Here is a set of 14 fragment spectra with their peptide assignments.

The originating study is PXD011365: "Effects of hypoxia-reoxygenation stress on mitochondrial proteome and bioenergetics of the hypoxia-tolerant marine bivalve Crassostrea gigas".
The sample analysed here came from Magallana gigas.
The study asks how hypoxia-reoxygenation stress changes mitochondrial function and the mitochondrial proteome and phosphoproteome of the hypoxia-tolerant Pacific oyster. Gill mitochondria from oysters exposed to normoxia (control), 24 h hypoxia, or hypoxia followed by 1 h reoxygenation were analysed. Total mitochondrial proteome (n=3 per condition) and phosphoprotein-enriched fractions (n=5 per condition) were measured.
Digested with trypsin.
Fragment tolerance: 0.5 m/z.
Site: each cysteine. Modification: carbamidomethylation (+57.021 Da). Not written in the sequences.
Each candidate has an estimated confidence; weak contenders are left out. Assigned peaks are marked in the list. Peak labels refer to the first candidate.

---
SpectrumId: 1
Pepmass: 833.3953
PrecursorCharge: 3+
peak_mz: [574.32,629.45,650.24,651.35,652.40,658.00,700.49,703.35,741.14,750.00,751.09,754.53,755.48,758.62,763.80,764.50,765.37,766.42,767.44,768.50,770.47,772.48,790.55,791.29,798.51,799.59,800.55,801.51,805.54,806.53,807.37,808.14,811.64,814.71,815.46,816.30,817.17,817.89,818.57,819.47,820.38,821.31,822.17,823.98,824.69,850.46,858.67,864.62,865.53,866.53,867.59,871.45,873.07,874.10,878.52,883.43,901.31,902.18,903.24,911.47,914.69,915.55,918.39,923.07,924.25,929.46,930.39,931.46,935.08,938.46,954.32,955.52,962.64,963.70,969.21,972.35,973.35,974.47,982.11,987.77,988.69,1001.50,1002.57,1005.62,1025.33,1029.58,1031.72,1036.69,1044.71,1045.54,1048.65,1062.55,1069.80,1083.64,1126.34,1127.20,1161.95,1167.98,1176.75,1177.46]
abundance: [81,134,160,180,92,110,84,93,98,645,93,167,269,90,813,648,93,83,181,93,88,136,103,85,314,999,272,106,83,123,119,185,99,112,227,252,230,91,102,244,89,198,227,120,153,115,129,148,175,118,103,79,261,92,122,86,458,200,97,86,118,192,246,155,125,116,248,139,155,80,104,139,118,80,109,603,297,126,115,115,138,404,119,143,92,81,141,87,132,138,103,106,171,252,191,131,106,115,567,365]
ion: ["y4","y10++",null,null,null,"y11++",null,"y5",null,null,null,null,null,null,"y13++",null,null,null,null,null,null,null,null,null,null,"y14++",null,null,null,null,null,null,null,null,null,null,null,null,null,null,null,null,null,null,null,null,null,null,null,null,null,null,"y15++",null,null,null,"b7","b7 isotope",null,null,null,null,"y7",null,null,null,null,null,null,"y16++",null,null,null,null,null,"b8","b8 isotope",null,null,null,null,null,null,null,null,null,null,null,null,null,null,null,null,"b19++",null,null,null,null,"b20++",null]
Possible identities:
1. FM[+15.9949]VQTMFAPDGPIESQEQLWK [very likely, 85%]
2. FMVQTM[+15.9949]FAPDGPIESQEQLWK [long shot, 15%]
The fragments leave the site open.
Error: -0.7 ppm

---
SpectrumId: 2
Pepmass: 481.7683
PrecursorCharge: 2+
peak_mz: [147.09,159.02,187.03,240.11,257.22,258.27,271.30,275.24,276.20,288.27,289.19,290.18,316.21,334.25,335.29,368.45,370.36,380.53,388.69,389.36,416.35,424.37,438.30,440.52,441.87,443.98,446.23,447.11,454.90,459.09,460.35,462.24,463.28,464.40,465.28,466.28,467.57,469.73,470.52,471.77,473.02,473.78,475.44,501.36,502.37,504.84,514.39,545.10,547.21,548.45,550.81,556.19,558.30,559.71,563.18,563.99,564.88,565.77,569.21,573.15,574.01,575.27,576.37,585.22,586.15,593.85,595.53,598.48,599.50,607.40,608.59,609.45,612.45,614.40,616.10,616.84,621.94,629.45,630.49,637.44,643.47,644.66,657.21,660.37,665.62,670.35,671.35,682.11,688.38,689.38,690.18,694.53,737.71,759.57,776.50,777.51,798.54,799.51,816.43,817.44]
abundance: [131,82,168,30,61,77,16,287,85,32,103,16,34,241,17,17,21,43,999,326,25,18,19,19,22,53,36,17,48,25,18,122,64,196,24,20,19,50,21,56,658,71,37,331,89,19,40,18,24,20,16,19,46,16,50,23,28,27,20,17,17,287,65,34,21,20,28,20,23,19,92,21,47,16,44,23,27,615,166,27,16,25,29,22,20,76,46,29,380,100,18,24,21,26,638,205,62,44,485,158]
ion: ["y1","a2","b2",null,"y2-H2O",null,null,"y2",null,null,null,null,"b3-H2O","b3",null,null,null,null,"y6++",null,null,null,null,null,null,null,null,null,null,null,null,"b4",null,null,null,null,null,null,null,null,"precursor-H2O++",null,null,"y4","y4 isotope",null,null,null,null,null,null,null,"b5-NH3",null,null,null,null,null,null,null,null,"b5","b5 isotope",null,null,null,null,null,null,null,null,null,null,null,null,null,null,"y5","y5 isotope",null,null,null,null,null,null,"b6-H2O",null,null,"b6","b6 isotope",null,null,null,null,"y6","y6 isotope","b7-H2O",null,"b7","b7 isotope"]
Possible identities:
1. DAFQILQK [near certain, 99%]
Error: -1.3 ppm

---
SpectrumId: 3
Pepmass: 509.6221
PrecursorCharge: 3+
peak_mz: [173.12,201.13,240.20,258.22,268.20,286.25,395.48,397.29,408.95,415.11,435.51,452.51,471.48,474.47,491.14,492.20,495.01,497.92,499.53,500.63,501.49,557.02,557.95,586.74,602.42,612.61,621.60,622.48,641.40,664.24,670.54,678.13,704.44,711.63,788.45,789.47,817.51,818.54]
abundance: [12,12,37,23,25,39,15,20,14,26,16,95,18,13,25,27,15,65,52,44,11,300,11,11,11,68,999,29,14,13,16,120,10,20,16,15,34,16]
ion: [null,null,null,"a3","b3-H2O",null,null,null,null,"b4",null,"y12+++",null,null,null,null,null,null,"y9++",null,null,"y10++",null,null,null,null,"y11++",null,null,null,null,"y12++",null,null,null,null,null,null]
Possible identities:
1. DGLEDQLLAAVVRK [very likely, 90%]
Error: -1.3 ppm

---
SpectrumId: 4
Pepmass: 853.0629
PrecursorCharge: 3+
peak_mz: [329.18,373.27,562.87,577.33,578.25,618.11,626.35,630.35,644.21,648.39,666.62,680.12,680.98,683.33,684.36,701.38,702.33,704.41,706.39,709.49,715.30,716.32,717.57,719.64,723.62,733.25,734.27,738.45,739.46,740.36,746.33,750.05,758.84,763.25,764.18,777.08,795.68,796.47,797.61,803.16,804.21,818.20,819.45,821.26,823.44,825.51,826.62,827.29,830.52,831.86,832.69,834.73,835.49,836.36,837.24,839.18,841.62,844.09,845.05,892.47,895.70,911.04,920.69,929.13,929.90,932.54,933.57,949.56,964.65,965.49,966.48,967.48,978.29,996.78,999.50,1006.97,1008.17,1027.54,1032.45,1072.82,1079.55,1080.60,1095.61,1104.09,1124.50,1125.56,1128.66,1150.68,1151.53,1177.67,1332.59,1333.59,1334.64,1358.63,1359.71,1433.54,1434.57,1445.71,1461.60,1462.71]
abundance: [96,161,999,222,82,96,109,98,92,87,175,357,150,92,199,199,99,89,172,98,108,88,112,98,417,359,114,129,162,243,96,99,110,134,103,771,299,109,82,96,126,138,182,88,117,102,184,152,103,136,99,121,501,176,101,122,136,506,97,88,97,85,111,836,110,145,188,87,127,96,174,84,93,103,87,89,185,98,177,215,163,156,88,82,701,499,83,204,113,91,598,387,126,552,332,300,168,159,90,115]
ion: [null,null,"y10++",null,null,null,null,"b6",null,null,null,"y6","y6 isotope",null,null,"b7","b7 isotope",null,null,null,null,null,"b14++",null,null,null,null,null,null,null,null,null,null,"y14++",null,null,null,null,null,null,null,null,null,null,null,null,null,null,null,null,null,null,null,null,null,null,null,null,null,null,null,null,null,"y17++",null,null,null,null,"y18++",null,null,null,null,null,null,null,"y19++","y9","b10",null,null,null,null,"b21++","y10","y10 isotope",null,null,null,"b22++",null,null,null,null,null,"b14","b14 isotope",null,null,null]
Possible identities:
1. EANVESAPAYSGEQPPSYESIFGK [very likely, 90%]
Error: +0.5 ppm

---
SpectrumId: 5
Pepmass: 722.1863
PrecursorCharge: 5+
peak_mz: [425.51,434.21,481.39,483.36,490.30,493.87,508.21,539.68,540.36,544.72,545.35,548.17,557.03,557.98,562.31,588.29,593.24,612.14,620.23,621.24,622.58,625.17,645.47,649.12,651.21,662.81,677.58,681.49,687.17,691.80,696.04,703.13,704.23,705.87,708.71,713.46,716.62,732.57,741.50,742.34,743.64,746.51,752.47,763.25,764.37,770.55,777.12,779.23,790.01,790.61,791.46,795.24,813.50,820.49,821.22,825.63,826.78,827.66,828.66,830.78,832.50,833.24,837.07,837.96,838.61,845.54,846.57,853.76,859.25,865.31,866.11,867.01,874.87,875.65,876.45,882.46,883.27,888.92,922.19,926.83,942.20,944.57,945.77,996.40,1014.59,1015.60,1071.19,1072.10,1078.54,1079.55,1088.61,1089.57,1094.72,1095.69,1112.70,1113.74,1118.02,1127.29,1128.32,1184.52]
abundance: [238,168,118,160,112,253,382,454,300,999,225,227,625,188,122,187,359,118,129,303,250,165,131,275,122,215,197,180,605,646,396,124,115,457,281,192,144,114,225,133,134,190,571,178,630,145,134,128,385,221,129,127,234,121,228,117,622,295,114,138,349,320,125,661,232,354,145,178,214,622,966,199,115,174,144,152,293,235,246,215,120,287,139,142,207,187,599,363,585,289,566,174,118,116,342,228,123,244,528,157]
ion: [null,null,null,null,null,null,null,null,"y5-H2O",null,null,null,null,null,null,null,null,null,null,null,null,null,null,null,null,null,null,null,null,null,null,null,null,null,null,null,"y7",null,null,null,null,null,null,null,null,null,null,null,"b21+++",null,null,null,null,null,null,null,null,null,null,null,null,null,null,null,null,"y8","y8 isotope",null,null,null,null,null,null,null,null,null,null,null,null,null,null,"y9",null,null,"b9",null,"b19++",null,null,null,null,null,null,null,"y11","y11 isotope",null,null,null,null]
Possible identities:
1. YVIHVASPFPTQTPKEESELIQPAVEGTQAVLK [very likely, 90%]
Error: -0.8 ppm

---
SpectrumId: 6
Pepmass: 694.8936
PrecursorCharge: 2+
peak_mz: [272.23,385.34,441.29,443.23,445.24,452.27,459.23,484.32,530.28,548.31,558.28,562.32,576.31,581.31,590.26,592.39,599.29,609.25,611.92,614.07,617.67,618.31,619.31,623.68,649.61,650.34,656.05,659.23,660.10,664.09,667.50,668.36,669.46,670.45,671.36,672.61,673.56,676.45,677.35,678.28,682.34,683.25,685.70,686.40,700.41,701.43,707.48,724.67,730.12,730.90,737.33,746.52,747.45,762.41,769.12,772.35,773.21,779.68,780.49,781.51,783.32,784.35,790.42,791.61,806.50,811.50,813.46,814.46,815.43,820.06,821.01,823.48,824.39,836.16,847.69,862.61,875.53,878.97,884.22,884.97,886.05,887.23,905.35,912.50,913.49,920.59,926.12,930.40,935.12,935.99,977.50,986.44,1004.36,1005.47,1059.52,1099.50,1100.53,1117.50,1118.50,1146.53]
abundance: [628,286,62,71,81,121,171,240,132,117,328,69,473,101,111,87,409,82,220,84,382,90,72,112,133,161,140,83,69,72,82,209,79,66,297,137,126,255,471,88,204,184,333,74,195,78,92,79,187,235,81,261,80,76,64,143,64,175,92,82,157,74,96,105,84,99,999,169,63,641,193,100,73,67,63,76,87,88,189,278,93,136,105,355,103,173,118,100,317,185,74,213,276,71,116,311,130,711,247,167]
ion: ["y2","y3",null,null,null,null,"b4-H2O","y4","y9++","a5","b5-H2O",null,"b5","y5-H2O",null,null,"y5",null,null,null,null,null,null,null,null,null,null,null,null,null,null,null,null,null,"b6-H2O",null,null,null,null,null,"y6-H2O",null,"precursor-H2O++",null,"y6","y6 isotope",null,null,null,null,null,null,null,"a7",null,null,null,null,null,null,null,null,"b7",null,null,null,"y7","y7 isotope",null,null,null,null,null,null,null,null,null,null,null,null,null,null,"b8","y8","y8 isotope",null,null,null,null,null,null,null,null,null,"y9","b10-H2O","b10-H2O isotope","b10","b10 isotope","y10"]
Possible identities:
1. ELSFVLTDVIPR [near certain, 99%]
Error: +1.1 ppm

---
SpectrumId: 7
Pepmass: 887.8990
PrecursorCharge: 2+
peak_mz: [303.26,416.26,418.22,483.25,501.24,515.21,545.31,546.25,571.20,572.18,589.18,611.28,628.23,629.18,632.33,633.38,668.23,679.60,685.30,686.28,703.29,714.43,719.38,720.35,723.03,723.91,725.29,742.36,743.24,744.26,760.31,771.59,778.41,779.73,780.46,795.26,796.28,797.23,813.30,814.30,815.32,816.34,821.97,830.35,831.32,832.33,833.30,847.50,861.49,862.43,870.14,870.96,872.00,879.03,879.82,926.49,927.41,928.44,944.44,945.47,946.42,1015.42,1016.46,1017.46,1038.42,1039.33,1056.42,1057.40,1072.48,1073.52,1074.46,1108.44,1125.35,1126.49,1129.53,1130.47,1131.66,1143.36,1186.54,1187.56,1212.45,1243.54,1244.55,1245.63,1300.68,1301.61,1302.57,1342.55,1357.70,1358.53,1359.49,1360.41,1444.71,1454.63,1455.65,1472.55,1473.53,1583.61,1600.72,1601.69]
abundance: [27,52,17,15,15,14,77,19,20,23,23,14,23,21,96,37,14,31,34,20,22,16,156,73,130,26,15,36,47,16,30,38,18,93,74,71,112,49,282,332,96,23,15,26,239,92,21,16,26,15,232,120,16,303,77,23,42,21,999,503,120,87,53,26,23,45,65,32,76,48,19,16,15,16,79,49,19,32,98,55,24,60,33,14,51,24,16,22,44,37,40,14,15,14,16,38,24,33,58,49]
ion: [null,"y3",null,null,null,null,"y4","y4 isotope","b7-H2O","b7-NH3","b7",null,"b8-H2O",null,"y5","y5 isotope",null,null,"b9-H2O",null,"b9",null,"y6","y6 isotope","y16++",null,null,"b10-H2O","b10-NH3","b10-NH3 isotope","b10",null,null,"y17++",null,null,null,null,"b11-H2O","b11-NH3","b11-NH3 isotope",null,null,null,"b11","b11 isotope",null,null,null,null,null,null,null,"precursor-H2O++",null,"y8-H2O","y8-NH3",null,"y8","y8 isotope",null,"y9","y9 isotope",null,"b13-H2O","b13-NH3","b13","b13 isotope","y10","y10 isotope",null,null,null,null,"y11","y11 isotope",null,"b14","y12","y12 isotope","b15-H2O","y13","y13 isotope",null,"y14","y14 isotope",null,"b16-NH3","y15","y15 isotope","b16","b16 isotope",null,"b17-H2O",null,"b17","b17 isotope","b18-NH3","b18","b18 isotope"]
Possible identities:
1. DTNSGGGGGGAPQSSELQR [near certain, 99%]
Error: -2.4 ppm

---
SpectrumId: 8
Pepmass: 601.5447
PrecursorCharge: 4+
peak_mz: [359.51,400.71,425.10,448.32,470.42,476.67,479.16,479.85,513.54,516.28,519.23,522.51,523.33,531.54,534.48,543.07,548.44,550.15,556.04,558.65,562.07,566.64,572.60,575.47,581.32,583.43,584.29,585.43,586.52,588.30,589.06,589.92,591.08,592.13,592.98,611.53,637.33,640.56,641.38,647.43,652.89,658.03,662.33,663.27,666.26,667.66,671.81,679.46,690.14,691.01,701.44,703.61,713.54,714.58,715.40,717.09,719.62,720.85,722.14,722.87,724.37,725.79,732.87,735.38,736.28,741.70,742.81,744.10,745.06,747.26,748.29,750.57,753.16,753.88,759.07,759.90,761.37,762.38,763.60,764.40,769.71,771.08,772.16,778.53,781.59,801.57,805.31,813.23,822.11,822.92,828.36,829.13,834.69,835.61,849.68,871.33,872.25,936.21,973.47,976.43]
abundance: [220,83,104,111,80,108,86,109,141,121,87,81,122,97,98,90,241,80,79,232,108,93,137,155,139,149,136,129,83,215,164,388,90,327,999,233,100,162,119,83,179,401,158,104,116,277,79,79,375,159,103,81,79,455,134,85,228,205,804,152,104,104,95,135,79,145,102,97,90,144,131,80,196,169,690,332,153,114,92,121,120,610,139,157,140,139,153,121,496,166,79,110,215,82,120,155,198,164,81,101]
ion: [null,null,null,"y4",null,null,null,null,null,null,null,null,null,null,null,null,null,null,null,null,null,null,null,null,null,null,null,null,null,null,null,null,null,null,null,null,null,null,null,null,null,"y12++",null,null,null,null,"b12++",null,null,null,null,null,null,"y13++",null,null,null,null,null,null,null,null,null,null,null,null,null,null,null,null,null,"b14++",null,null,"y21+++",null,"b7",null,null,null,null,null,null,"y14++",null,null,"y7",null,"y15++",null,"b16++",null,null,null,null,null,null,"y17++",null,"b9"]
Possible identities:
1. KDGTMEVSQIDHSAVGHYISTK [near certain, 99%]
Error: -1.6 ppm

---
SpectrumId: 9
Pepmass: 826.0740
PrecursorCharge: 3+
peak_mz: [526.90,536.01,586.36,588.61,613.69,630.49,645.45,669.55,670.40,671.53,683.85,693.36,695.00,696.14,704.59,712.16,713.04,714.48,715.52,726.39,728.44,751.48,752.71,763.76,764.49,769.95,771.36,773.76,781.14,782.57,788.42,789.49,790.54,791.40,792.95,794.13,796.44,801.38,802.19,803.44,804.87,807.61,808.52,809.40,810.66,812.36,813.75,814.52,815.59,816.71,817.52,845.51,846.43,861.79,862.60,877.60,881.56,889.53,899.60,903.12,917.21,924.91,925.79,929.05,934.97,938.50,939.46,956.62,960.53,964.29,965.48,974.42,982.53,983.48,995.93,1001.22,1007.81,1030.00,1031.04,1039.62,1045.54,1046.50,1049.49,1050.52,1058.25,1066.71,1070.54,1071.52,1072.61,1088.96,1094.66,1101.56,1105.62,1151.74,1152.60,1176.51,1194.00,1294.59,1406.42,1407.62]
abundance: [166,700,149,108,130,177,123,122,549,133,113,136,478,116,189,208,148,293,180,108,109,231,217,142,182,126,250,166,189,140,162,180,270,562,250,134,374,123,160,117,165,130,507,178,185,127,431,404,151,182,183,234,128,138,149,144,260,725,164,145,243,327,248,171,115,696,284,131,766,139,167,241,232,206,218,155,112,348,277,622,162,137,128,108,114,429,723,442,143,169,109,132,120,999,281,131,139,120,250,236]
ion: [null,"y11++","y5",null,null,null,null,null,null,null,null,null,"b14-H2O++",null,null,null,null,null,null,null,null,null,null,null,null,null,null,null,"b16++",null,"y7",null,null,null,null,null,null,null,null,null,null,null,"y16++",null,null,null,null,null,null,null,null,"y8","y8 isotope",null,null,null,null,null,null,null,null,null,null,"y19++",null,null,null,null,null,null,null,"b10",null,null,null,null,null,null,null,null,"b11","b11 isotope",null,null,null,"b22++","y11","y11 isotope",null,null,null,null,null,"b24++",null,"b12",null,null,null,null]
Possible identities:
1. MVAGTCIGAIAMTEPGAGSDLQGIR [very likely, 90%]
Error: +3.3 ppm

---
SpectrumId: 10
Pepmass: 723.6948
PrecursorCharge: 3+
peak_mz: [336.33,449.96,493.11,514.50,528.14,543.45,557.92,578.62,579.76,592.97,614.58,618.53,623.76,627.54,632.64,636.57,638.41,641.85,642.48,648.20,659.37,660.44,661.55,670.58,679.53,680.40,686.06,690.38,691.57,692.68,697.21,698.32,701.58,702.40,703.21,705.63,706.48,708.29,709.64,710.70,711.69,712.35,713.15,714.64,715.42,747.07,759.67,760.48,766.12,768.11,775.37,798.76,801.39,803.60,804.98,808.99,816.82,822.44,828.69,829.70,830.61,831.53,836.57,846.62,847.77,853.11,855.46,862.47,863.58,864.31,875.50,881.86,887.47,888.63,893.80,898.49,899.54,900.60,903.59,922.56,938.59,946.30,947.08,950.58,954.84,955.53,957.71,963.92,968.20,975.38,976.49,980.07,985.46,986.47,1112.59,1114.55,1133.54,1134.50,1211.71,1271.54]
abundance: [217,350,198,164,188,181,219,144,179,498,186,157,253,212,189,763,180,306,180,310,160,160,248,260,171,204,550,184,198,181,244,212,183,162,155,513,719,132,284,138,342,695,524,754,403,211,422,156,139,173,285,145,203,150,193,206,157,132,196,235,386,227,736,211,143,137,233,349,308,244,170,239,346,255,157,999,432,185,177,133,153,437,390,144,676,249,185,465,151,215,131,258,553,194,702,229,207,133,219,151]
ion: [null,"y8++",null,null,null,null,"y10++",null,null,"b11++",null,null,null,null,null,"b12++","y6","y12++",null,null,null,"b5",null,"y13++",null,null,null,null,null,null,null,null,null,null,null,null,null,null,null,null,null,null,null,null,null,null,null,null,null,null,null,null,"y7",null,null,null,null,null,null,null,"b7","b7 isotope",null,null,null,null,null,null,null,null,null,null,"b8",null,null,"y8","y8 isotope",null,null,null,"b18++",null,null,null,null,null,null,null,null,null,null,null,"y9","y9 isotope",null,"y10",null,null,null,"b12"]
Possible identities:
1. YFHVIVAGPAESPYEGGTFK [near certain, 99%]
Error: +2.2 ppm

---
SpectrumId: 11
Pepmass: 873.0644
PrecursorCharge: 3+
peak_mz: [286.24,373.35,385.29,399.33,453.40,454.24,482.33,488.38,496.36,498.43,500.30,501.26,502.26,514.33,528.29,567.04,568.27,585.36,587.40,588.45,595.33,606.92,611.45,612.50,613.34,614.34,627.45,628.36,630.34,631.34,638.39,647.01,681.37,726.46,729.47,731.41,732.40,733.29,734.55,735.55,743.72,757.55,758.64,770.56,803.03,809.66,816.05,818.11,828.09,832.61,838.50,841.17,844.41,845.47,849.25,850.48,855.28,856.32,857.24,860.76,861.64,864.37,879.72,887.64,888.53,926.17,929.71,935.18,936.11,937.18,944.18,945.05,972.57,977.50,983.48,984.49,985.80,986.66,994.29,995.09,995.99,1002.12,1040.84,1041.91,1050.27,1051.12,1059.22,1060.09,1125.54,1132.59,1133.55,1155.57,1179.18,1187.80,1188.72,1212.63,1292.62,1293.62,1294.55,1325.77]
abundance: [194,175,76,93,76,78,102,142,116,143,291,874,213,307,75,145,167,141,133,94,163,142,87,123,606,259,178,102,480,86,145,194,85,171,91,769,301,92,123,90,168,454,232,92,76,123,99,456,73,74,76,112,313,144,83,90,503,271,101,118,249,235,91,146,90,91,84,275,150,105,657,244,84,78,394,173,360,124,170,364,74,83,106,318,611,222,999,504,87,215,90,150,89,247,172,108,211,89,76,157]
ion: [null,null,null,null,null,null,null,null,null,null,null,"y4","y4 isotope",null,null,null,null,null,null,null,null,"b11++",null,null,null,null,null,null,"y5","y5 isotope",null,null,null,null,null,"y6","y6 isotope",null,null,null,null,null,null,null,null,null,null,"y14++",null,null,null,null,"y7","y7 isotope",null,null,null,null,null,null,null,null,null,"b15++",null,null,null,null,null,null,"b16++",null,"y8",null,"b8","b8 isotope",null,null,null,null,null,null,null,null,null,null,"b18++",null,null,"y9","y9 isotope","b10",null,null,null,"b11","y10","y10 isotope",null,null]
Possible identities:
1. LIDHYQNVGDGLCCQLTEPCPK [near certain, 99%]
Error: -2.2 ppm

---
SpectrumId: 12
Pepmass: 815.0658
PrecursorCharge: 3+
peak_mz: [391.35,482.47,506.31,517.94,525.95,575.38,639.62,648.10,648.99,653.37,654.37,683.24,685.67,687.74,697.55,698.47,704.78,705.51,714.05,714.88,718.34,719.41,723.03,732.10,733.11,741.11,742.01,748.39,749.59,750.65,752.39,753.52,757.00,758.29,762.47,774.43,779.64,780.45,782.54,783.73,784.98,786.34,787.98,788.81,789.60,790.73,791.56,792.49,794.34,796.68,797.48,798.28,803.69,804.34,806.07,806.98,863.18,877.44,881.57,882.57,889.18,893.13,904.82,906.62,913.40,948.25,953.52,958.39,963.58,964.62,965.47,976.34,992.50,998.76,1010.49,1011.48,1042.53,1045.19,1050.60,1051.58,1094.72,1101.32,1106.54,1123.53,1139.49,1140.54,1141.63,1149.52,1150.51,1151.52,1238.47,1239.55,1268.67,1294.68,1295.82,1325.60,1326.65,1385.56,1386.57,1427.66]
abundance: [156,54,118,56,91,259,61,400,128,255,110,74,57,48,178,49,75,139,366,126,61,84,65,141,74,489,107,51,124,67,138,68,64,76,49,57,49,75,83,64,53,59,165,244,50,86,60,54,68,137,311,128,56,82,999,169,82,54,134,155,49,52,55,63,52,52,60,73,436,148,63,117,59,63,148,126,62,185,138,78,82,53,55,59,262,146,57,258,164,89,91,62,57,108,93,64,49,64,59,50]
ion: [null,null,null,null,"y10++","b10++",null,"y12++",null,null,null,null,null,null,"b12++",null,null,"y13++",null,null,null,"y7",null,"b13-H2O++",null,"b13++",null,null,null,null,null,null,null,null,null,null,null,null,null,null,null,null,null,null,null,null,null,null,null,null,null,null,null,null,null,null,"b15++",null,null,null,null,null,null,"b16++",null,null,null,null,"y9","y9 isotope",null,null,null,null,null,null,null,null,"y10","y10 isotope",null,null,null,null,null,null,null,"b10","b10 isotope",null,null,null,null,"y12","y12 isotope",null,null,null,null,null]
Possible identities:
1. VHHQACSTLDPFSPFSALSSVR [very likely, 90%]
Error: +0.2 ppm

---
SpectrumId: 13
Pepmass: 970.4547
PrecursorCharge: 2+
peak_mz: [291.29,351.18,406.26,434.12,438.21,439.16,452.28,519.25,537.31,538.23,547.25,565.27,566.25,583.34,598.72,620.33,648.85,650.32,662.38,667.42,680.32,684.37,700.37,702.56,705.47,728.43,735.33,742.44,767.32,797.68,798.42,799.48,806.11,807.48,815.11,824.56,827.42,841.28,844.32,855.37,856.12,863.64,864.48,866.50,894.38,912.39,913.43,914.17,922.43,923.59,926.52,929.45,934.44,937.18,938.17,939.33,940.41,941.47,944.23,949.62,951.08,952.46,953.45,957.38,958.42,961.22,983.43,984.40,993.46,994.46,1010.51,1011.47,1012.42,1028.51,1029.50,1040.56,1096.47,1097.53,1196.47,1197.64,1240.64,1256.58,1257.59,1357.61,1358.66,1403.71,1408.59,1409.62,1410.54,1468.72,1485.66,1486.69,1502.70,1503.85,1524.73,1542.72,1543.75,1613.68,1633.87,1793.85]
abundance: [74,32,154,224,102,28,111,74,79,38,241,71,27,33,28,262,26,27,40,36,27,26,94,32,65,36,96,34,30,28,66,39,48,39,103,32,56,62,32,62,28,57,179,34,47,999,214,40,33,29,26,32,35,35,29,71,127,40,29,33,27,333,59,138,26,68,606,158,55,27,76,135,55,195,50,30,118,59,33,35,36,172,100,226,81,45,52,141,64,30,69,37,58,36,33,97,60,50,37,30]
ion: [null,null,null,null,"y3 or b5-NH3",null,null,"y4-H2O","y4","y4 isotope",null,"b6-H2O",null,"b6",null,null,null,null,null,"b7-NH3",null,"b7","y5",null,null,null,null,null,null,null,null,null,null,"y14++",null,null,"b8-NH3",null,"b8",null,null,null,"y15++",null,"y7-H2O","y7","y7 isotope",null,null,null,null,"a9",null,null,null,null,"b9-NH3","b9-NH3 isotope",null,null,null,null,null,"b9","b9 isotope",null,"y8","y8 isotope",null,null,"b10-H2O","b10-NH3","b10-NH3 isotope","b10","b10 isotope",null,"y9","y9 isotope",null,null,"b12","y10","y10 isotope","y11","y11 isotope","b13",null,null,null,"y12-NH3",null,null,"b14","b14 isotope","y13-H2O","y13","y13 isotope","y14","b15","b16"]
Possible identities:
1. LVNAGQTCIAPDYVMCK [near certain, 99%]
Error: -2.7 ppm

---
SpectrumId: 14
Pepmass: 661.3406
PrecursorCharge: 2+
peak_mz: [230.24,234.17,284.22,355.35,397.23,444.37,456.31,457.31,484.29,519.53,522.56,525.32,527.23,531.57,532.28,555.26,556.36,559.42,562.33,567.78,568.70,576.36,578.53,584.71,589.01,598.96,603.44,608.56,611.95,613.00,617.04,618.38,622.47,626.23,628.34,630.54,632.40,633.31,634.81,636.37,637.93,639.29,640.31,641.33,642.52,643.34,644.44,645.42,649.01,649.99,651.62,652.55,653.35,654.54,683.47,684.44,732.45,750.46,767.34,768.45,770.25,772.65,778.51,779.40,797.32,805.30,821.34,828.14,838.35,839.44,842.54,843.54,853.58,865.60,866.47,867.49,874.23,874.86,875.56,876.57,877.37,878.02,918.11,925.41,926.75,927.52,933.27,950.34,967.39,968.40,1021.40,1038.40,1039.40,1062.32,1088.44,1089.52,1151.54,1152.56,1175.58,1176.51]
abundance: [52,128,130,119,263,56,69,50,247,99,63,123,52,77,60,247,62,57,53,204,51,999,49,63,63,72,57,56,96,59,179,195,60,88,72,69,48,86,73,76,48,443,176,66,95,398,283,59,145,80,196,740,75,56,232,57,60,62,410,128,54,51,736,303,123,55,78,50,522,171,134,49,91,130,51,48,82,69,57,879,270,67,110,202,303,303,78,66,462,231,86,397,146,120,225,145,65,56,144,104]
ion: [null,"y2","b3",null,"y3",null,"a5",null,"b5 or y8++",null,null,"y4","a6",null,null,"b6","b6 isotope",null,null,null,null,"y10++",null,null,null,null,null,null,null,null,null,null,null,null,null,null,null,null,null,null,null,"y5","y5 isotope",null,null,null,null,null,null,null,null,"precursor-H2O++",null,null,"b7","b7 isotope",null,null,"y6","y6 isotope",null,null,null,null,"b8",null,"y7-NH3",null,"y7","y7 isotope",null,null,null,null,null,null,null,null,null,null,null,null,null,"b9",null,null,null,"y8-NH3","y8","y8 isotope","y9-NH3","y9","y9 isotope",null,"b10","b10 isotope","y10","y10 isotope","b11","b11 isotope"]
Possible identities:
1. AVIAEAQNQYSK [near certain, 99%]
Error: -0.6 ppm